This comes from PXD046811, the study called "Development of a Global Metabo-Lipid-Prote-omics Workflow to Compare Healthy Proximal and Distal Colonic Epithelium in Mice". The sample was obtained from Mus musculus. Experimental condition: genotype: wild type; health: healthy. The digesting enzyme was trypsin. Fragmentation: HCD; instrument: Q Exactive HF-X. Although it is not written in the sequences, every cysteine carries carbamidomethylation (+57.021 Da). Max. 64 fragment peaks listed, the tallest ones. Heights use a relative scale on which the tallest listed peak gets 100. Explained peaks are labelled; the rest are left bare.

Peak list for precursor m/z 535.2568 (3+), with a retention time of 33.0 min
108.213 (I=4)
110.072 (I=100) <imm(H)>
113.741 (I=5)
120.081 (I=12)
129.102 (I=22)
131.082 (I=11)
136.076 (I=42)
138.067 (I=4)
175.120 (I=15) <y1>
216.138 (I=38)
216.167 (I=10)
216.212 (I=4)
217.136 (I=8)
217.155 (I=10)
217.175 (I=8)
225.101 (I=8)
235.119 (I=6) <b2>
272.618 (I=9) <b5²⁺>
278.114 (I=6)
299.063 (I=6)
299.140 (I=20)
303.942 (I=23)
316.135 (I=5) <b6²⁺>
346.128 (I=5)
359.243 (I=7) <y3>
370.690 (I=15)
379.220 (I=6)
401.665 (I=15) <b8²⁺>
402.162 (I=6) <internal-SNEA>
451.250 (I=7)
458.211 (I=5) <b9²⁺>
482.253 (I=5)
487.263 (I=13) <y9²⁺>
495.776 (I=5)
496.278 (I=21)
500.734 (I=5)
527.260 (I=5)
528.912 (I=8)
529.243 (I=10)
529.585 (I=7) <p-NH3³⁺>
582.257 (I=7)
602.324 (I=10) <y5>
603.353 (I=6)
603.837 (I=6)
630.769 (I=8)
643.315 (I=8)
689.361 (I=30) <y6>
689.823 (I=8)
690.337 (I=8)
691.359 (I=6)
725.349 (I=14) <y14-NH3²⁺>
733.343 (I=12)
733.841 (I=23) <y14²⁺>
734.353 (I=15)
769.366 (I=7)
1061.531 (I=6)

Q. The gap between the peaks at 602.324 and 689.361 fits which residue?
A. Peak-to-peak difference 87.037; matches serine (S), residue mass 87.032.

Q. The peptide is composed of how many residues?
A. Residue count: 15.

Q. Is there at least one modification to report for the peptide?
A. No modifications to list.

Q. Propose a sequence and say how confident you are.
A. HPDGHSGNLSNEALR
P(correct): 99%